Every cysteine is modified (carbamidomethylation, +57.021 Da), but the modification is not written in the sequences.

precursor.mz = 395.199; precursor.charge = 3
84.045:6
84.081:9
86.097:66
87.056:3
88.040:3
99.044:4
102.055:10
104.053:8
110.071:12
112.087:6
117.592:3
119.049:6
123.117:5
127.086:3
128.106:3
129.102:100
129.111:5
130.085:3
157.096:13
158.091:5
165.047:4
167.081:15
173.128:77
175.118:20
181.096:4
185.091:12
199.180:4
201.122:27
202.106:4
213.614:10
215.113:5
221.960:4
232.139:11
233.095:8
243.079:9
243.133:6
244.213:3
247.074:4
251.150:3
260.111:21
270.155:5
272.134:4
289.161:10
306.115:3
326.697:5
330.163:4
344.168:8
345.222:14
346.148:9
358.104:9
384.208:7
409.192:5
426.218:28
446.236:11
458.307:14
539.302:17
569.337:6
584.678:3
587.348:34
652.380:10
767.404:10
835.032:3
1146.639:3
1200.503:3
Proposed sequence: GVEMDLLHNR 0.99
PTMs: none | Molecular formula: C49H82N16O16S | Theoretical neutral mass: 1182.5815 Da | Explained intensity: 49% | Cleavages seen: 7 of 9 | Order taken from the database: G1-V2, E3-M4
Annotation:
- 84.045: imm(E-H2O)
- 86.097: imm(L/I)
- 87.056: imm(N)
- 88.040: imm(D)
- 102.055: imm(E)
- 104.053: imm(M)
- 110.071: imm(H)
- 112.087: imm(R-NH3)
- 129.102: a2
- 129.111: imm(R)
- 157.096: b2
- 158.091: y1-NH3
- 175.118: y1
- 213.614: y3^2+
- 247.074: int. MD
- 251.150: int. LH
- 270.155: y4^2+
- 272.134: y2-NH3
- 289.161: y2
- 326.697: y5^2+
- 384.208: y6^2+
- 409.192: y3-NH3
- 426.218: y3
- 539.302: y4
- 652.380: y5

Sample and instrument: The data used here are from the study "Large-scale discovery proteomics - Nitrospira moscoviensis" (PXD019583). The specimen is from Nitrospira moscoviensis. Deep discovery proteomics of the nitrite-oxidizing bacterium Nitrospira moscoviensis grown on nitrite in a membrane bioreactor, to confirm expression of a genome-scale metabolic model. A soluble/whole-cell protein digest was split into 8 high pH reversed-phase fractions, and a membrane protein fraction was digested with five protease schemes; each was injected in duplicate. Experimental condition: run type: fraction series; strain: M-1; genome: NZ_CP011801.1; material: cells; medium: NOB mineral salts medium with nitrite; setting: membrane bioreactor, steady state; extract: soluble protein fraction, high pH reversed-phase fractionated; fraction: high pH fraction 8. Proteins were proteolysed with trypsin. MS/MS acquired on Q Exactive.